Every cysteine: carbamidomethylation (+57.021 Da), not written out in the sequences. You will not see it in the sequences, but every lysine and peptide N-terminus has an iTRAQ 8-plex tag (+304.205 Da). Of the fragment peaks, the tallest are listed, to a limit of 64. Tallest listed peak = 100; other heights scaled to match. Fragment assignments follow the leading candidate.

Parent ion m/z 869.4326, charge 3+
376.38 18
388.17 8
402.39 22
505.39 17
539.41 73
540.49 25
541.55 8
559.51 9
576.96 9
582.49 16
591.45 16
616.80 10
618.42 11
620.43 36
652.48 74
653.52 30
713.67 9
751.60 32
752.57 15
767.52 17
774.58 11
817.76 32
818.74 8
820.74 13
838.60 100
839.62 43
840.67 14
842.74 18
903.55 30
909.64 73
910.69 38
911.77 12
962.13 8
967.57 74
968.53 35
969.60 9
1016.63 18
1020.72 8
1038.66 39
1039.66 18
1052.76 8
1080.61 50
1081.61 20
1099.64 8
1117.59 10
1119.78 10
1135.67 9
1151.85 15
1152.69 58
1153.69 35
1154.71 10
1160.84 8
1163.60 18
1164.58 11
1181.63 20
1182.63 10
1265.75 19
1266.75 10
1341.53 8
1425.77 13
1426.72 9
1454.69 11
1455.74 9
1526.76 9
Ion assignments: 376.38 [b1], 402.39 [y3], 505.39 [b2], 539.41 [y4], 540.49 [y4 isotope], 576.96 [y10++], 620.43 [b3], 652.48 [y5], 653.52 [y5 isotope], 713.67 [y12++], 751.60 [y6], 752.57 [y6 isotope], 767.52 [b4], 820.74 [y14++], 838.60 [y7], 839.62 [y7 isotope], 909.64 [y8], 910.69 [y8 isotope], 967.57 [b6], 968.53 [b6 isotope], 1020.72 [y9-H2O], 1038.66 [y9], 1039.66 [y9 isotope], 1052.76 [a7], 1080.61 [b7], 1081.61 [b7 isotope], 1135.67 [y10-NH3], 1152.69 [y10], 1153.69 [y10 isotope], 1163.60 [b8-H2O], 1164.58 [b8-H2O isotope], 1181.63 [b8], 1182.63 [b8 isotope], 1265.75 [y11], 1266.75 [y11 isotope], 1425.77 [y12], 1426.72 [y12 isotope], 1454.69 [b10], 1455.74 [b10 isotope], 1526.76 [y13]
Peptide call: AEDM[Oxidation]AELTCLNEASVLHNLR
Match probability: 0.99
Not ruled out: -
Monoisotopic mass: 2605.2783 Da
Precursor error: -0.9 ppm
Intensity explained: 79%
Protein: Myosin heavy chain 14 (Myh14, A0A8I6A9A3)
Residues: 103-122
Neutral mass: 2605.276 Da
Order taken from the database: A5-E6, N18-R20

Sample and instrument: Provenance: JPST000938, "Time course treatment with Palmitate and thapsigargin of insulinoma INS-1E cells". organism=Rattus rattus. Sample details: material: INS-1E insulinoma cells; strain: INS-1E. The sample was digested using trypsin. Precursors were fragmented using CID; instrument: LTQ Orbitrap Velos. Fragment masses are of low resolution, good to about 0.5 m/z.